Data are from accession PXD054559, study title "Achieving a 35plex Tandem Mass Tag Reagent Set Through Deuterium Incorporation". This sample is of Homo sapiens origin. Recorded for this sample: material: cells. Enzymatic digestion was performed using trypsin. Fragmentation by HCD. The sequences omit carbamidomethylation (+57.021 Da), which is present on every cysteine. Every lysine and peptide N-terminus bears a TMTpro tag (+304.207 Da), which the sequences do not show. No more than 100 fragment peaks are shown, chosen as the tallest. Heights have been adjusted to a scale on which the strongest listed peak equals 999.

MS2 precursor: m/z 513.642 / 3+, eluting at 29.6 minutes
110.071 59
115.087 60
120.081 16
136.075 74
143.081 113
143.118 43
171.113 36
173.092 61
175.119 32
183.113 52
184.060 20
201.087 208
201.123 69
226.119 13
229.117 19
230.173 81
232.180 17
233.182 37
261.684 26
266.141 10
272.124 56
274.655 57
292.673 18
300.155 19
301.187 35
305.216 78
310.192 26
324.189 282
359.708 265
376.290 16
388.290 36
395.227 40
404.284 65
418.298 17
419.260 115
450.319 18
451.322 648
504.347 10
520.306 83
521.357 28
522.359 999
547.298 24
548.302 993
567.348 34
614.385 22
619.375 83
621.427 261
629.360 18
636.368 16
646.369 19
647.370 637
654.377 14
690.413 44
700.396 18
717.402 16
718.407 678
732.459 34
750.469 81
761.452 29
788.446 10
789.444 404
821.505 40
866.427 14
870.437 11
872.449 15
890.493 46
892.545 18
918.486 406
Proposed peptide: NEVAAEVAK
Posterior probability: 99%
Theoretical neutral mass: 1537.8961 Da
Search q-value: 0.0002
Order not fixed by the main ion series: none
Assignments: 451.32 is y1; 522.36 is y2; 261.68 is y2++; 621.43 is y3; 750.47 is y4; 821.51 is y5; 892.55 is y6; 419.26 is b1; 548.30 is b2; 647.37 is b3; 718.41 is b4; 789.44 is b5; 918.49 is b6; 504.35 is y2-H2O; 732.46 is y4-H2O; 629.36 is b3-H2O; 700.40 is b4-H2O; 520.31 is a2; 619.38 is a3; 690.41 is a4; 761.45 is a5; 890.49 is a6; 115.09 is internal AA-CO; 143.08 is internal AA; 143.12 is internal VA-CO; 171.11 is internal VA; 173.09 is internal AE-CO; 201.09 is internal AE; 201.12 is internal EV-CO; 229.12 is internal EV; 272.12 is internal AAE; 300.16 is internal EVA; 305.22 is cleaved tag